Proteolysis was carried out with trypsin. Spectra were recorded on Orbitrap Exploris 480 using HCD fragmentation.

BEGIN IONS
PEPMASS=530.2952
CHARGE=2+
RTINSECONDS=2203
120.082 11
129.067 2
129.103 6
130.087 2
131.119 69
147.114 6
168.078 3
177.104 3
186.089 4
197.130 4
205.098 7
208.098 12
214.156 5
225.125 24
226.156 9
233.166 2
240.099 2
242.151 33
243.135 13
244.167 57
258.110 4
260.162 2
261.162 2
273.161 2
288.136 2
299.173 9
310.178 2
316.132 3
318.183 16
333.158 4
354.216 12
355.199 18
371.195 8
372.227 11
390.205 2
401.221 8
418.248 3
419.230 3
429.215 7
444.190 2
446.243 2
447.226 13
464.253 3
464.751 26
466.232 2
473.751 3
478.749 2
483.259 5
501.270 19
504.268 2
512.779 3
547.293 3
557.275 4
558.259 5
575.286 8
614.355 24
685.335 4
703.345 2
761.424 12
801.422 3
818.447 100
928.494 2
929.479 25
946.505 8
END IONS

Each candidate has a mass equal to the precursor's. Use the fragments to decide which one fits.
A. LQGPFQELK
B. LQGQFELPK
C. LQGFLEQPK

C
Ion types: b and y; matched: 7 for A, 9 for B and 12 for C.

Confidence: 0.99
Peak annotations: 120.082 [imm. F], 129.103 [y1-H2O], 130.087 [y1-NH3], 147.114 [y1], 177.104 [internal-GF-CO], 186.089 [internal-QG], 205.098 [internal-GF], 214.156 [a2], 225.125 [b2-NH3], 226.156 [y2-H2O], 233.166 [internal-FL-CO], 240.099 [internal-EQ-H2O], 242.151 [b2], 243.135 [internal-LE], 244.167 [y2], 258.110 [internal-EQ], 261.162 [internal-FL], 299.173 [b3], 318.183 [internal-GFL], 333.158 [internal-QGF], 354.216 [y3-H2O], 355.199 [y3-NH3], 371.195 [internal-LEQ], 372.227 [y3], 390.205 [internal-FLE], 418.248 [a4], 429.215 [b4-NH3], 446.243 [b4], 447.226 [internal-GFLE], 464.751 [y8-H2O++], 473.751 [y8++], 483.259 [y4-H2O], 501.270 [y4], 614.355 [y5], 761.424 [y6], 801.422 [y7-NH3], 818.447 [y7], 928.494 [y8-H2O], 929.479 [y8-NH3], 946.505 [y8]